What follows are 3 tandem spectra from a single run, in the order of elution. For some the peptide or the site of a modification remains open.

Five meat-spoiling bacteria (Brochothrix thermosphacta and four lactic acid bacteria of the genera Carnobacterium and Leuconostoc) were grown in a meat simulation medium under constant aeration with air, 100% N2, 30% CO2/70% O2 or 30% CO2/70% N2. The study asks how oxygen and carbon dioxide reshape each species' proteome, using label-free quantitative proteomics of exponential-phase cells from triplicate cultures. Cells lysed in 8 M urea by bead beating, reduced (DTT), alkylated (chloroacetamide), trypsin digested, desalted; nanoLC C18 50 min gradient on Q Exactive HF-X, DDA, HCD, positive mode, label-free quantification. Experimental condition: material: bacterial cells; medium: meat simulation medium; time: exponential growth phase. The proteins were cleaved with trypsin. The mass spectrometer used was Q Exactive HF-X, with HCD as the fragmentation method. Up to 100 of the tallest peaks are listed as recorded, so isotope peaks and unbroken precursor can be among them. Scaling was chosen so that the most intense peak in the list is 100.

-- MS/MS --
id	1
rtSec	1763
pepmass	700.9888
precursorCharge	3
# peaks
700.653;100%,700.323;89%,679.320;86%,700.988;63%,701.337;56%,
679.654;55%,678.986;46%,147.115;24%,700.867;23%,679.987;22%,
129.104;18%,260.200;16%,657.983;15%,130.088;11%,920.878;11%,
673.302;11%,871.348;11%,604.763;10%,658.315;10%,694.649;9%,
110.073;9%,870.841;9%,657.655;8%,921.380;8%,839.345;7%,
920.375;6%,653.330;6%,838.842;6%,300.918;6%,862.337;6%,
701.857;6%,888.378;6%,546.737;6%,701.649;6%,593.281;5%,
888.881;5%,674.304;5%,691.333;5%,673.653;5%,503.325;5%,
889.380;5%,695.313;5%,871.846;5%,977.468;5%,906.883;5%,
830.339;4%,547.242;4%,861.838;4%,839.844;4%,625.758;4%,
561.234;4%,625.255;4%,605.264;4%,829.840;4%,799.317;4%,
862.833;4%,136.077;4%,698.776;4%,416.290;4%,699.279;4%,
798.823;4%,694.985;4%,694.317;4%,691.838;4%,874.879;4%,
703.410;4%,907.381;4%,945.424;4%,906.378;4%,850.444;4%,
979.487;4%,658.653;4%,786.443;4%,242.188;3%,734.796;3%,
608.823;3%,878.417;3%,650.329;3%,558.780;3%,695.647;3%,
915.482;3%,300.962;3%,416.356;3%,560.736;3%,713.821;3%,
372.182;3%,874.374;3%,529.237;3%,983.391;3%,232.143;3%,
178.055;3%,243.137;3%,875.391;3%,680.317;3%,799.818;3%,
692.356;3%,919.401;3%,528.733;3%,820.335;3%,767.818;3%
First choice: not identified
Observed mass: 2099.945 Da

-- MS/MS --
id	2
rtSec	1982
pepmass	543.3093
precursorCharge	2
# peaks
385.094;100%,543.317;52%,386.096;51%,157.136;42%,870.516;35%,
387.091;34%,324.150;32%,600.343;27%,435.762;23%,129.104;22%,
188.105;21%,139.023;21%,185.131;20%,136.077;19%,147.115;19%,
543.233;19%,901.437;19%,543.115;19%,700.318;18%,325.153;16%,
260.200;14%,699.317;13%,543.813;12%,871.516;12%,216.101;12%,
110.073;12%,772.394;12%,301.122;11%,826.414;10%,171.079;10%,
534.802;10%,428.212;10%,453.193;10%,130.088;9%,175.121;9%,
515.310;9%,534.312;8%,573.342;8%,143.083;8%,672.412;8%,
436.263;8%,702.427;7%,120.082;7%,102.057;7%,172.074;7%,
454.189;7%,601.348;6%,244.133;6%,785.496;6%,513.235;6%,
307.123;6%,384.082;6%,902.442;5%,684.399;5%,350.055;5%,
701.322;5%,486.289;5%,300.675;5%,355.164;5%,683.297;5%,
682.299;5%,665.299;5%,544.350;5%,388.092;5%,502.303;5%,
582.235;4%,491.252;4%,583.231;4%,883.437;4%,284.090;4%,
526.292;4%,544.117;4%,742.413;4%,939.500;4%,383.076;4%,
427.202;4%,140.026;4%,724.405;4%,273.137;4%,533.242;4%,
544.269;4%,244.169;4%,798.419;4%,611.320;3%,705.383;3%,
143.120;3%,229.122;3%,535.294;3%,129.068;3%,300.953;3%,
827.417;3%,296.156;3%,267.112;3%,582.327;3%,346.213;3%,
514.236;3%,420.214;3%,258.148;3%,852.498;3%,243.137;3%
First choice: NGEIVAGVAQK
ID confidence: good, 90%
Next best: none found
Calculated monoisotopic mass: 1084.5877 Da
Observed mass: 1084.604 Da
Fragment assignments: 102.057 (immonium E) | 129.104 (y1-H2O) | 130.088 (y1-NH3) | 147.115 (y1) | 172.074 (b2) | 258.148 (y2-NH3) | 284.090 (b3-NH3) | 301.122 (b3) | 346.213 (y3) | 486.289 (y10^2) | 502.303 (y5) | 573.342 (y6) | 672.412 (y7) | 785.496 (y8) | 939.500 (b10)

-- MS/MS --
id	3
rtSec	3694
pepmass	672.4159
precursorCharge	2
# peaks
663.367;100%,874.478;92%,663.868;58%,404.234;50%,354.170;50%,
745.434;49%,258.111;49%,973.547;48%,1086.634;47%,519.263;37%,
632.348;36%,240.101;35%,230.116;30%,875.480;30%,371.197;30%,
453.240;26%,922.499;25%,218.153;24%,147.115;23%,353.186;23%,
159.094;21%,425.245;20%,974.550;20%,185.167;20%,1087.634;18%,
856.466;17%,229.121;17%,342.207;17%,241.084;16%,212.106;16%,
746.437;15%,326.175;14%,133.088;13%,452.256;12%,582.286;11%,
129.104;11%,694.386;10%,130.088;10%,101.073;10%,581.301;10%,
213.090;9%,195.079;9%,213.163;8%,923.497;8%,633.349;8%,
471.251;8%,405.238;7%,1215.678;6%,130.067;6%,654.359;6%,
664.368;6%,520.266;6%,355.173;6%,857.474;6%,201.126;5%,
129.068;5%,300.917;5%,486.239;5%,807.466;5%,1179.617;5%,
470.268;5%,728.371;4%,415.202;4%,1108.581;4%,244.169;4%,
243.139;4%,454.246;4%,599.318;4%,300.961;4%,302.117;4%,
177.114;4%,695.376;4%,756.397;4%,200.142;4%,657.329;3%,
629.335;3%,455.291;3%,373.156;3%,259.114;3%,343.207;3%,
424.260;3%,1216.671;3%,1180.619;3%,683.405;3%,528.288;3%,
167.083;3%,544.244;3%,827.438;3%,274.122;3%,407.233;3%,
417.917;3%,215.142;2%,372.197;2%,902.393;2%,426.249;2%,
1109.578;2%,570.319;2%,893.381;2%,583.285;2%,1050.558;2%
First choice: no reliable match
Observed mass: 1342.817 Da